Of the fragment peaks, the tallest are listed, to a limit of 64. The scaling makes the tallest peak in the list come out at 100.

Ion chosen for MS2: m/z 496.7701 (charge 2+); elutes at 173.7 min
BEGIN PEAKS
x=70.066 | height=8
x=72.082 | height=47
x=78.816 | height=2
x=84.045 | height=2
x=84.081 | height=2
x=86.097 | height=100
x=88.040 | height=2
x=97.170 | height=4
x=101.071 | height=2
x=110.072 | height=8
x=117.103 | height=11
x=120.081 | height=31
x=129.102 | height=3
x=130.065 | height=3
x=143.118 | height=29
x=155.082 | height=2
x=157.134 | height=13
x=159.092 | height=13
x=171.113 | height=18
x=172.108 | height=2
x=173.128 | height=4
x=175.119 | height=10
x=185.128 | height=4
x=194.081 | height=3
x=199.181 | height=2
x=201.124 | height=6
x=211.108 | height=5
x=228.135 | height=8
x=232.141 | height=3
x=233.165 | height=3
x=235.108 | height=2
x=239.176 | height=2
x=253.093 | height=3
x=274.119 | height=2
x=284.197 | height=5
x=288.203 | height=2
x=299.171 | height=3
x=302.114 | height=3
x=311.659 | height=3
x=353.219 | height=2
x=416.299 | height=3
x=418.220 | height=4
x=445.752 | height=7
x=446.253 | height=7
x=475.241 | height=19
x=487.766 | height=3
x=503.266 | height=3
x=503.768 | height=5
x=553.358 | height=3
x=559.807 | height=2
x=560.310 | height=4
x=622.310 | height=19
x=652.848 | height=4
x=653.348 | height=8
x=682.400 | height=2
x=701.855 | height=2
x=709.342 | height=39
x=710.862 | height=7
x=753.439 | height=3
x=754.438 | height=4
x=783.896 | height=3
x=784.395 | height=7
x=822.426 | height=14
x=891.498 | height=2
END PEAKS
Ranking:
  GLLSFGWGR (near certain)
Mods: none
Formula: C47H69N13O11
Monoisotopic mass: 991.5240 Da
Explained intensity: 59%
Bonds covered: 7 of 8
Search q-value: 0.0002
Protein: Kismet, isoform C (kis, B7Z002)
Residues: 2705-2713
Protein's organism: Drosophila melanogaster
Neutral mass: 991.526 Da
Order not fixed by the main ion series: G1-L2
What each peak is: 86.097 -> Imm-L/I; 120.081 -> Imm-F; 143.118 -> a2; 159.092 -> Imm-W; 171.113 -> b2; 173.128 -> internal-LS-CO; 175.119 -> y1; 201.124 -> internal-LS; 232.141 -> y2; 235.108 -> internal-SF; 284.197 -> b3; 311.659 -> y5++; 353.219 -> b4-H2O; 418.220 -> y3; 475.241 -> y4; 487.766 -> precursor-H2O++; 622.310 -> y5; 709.342 -> y6; 822.426 -> y7
Likely co-fragmented peptide: VQALFDWLDHAEHKLR/4 at m/z 495.26, with 228.135 -> b2; 288.203 -> y2; 299.171 -> b3; 416.299 -> y3; 553.358 -> y4; 682.400 -> y5; 753.439 -> y6

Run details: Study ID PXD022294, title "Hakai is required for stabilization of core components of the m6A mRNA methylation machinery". The sample originates from Drosophila melanogaster. Sample details: strain: S2R+; material: cells; genotype: control knockdown (lacZ dsRNA). Digestion: trypsin. The measurements used Q Exactive Plus as the mass spectrometer and HCD for fragmentation.